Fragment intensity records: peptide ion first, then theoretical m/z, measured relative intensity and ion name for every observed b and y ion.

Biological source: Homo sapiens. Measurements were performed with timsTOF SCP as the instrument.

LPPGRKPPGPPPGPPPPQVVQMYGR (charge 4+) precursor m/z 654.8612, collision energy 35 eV
395.204	61	y_3
521.319	51	b_5
526.244	100	y_4
547.827	66	b_11^2
624.864	11	b_13^2
654.303	73	y_5
753.371	51	y_6
852.440	26	y_7
980.498	37	y_8
1077.551	44	y_9

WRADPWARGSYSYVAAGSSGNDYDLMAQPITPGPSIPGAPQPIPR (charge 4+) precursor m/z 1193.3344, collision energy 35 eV
272.172	38	y_2
354.214	51	y_6^2
466.769	57	y_9^2
482.309	38	y_4
529.252	47	b_4
626.305	27	b_5
673.823	52	b_11^2
692.391	100	y_14^2
707.420	50	y_6
742.915	50	y_15^2
778.457	58	y_7
847.983	45	y_17^2
848.405	36	b_14^2
919.442	27	b_16^2
932.531	44	y_9
947.531	44	y_19^2
1045.615	39	y_10
1063.496	56	b_20^2
1183.576	40	b_10
1286.722	19	y_13

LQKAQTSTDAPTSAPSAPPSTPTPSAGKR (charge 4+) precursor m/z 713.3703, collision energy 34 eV
242.150	74	b_2
308.182	86	y_6^2
370.245	25	b_3
407.233	100	y_8^2
441.282	37	b_4
487.251	46	b_9^2
518.305	24	y_5
522.770	94	b_10^2
549.799	98	y_11^2
569.341	41	b_5
598.325	50	y_12^2
615.357	77	y_6
633.844	86	y_13^2
665.336	27	b_13^2
700.854	91	b_14^2
716.405	51	y_7
725.886	68	y_15^2
749.381	45	b_15^2
761.405	77	y_16^2
792.897	52	b_16^2
804.921	48	y_17^2
813.458	30	y_8
858.468	46	b_8
903.971	87	y_19^2
939.489	82	y_20^2
973.495	41	b_9
1001.537	34	y_10
1044.532	33	b_10
1098.590	56	y_11
1195.643	19	y_12

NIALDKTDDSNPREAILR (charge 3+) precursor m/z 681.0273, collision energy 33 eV
228.134	39	b_2
299.171	100	b_3
412.255	22	b_4
427.764	32	y_7^2
472.324	46	y_4
484.785	25	y_8^2
527.282	12	b_5
528.301	50	y_9^2
585.815	30	y_10^2
601.367	20	y_5
643.328	28	y_11^2
693.852	54	y_12^2
757.468	29	y_6
757.900	25	y_13^2
785.379	36	b_14^2
815.413	26	y_14^2
820.897	48	b_15^2
871.452	21	b_8
871.955	42	y_15^2
907.474	27	y_16^2
986.479	24	b_9
1055.596	25	y_9
1187.554	29	b_11

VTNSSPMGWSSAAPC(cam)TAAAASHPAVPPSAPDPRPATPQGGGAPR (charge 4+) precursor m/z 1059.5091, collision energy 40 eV
489.230	100	b_5
586.283	41	b_6
631.342	59	y_13^2
717.324	41	b_7
737.381	18	y_15^2
774.345	23	b_8
913.469	40	y_19^2
1008.522	36	y_11
1261.676	29	y_13

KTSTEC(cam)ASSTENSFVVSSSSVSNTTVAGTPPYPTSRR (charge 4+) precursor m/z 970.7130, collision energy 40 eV
317.182	49	b_3
547.272	12	b_5
591.751	59	b_11^2
648.772	72	b_12^2
692.288	100	b_13^2
765.822	62	b_14^2
809.421	51	y_15^2
815.357	25	b_15^2
852.937	57	y_16^2
864.891	86	b_16^2
865.372	51	b_8
902.471	98	y_17^2
945.987	27	y_18^2
952.404	37	b_9
989.503	77	y_19^2
1033.019	96	y_20^2
1076.535	68	y_21^2
1126.069	77	y_22^2
1175.604	100	y_23^2
1249.138	43	y_24^2
1383.569	30	b_13

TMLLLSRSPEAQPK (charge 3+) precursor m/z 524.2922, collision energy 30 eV
233.095	57	b_2
244.166	48	y_2
346.180	31	b_3
408.244	25	b_7^2
500.265	38	y_9^2
556.807	44	y_10^2
564.808	5	b_10^2
613.349	100	y_11^2
669.891	19	y_12^2
735.411	17	y_13^2
756.389	53	y_7
1112.606	5	y_10

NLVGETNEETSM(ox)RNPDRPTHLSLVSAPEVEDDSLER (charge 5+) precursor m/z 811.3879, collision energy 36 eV
228.134	16	b_2
327.203	25	b_3
417.246	22	y_3
481.725	33	y_8^2
504.278	83	y_4
594.773	100	y_10^2
619.305	17	y_5
734.332	26	y_6
857.400	6	b_8
863.374	44	y_7
962.443	39	y_8
1188.538	9	y_10

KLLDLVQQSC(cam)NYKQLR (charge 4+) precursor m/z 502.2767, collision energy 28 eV
288.203	78	y_2
355.270	64	b_3
416.262	26	y_3
470.297	52	b_4
491.250	91	y_7^2
534.766	77	y_8^2
544.357	68	y_4
583.381	82	b_5
598.796	11	y_9^2
682.450	22	b_6
707.420	90	y_5
712.359	22	y_11^2
821.463	100	y_6
981.493	53	y_7
1068.526	52	y_8

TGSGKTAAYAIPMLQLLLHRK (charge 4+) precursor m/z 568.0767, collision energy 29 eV
303.214	26	y_2
440.273	50	y_3
553.357	22	y_4
603.310	26	b_7
624.884	100	y_10^2
666.441	47	y_5
674.347	44	b_8
681.426	43	y_11^2
908.447	23	b_10

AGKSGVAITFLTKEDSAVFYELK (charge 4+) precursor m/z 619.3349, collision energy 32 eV
286.164	100	b_7^2
500.283	55	b_6
552.303	85	y_4
571.320	84	b_7
664.840	69	y_11^2
699.371	15	y_5
771.906	96	y_13^2
785.452	49	b_9
803.428	75	b_16^2
845.440	32	y_14^2
869.477	49	y_7
1146.652	30	b_12

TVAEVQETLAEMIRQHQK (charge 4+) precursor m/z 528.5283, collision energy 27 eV
272.160	54	b_3
401.203	71	b_4
412.230	44	y_3
500.271	34	b_5
535.282	100	y_8^2
540.289	53	y_4
570.801	70	y_9^2
627.343	82	y_10^2
628.330	71	b_6
677.867	37	y_11^2
696.390	51	y_5
742.388	47	y_12^2
757.373	31	b_7
920.473	20	y_15^2
940.515	43	y_7

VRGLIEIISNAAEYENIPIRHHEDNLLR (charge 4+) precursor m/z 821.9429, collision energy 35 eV
491.308	47	b_9^2
539.366	42	b_5
583.848	54	b_11^2
619.367	18	b_12^2
668.409	39	b_6
700.381	7	y_11^2
781.493	50	b_7
813.945	100	y_13^2
878.466	42	y_14^2
894.577	26	b_8
1095.652	29	b_10
1152.578	36	y_19^2
1166.689	28	b_11